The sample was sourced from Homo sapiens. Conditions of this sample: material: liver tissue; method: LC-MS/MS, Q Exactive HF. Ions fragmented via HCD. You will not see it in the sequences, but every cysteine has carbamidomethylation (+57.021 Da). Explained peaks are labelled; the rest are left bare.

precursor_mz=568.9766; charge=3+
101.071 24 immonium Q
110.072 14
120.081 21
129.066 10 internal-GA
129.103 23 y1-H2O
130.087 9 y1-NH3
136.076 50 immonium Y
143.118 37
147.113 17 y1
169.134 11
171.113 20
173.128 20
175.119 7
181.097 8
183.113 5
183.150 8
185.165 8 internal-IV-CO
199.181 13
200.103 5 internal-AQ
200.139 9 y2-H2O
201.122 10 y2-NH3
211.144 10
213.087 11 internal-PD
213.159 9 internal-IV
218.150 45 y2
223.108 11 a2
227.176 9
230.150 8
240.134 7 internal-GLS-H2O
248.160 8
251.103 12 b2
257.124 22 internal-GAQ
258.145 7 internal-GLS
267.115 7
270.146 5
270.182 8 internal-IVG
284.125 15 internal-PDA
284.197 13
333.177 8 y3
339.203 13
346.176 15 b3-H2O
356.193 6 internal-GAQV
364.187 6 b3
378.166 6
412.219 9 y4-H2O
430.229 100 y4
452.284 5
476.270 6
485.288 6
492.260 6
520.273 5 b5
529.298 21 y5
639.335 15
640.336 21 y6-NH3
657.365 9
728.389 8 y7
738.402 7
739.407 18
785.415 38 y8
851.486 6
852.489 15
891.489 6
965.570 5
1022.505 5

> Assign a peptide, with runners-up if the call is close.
{"YSIVGLSSLGAQVPDAK": "99%"}
Likely co-fragmented peptide: GIILVYDITK, charge 2, m/z 567.84; its peaks: b2 171.113, y2 248.160, b3 284.197, y4 476.270, y5 639.335, y6 738.402, y7 851.486